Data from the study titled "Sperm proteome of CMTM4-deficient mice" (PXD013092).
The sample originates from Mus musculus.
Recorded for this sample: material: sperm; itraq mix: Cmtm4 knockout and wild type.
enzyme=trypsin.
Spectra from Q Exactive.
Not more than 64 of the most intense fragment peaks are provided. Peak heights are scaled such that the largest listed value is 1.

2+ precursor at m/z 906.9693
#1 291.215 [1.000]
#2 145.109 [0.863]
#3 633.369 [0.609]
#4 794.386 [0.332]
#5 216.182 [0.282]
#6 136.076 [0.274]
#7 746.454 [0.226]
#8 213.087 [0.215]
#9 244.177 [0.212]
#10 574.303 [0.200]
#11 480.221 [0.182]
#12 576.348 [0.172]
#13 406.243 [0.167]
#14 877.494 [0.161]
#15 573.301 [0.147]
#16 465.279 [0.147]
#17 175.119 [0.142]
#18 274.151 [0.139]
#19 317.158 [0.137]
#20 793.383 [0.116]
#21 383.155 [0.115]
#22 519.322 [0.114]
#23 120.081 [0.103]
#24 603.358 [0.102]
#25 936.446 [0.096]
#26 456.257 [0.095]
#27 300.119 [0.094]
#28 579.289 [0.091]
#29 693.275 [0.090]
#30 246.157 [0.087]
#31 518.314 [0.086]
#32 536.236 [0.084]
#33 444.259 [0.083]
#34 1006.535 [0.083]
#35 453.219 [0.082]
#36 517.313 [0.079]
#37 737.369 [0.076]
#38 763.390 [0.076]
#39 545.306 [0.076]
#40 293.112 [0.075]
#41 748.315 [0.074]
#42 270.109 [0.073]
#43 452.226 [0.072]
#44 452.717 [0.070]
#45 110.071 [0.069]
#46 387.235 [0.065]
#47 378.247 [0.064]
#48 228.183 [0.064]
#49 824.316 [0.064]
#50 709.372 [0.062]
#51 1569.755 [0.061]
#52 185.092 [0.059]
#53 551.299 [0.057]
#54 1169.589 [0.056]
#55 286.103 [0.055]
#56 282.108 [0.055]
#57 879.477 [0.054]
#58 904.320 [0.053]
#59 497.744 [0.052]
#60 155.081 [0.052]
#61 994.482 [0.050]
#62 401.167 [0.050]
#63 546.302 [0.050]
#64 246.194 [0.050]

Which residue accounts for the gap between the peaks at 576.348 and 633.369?
The gap comes to 57.021. The residue that fits is glycine (G), residue mass 57.021.

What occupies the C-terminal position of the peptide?
Lysine, symbol K.

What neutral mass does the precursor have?
1811.924 Da, where the mass equals 2 times (m/z − 1.00728).

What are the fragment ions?
136.076 Imm-Y | 145.109 intact tag | 185.092 PD-28 internal | 213.087 PD internal | 216.182 a1 | 244.177 b1 | 282.108 PDS-18 internal | 291.215 y1 | 293.112 YE internal | 300.119 PDS internal | 401.167 PDST internal | 406.243 y2 | 456.257 b3 | 519.322 y3 | 576.348 y4 | 633.369 y5 | 693.275 PDSTYE internal | 746.454 y6 | 877.494 y7 | 936.446 b7 | 1006.535 y8 | 1169.589 y9 | 1569.755 y13

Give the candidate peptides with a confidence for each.
[iTRAQ4plex]-VPDSTYEMIGGLDK[iTRAQ4plex], 0.99

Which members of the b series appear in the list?
b1, b3 and b7.

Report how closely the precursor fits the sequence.
Theory gives m/z 906.9682; the error is then +1.2 ppm.

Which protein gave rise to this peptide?
26S proteasome regulatory subunit 8 (Psmc5, P62196), residues 143 to 156.

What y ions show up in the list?
y1, y2, y3, y4, y5, y6, y7, y8, y9 and y13.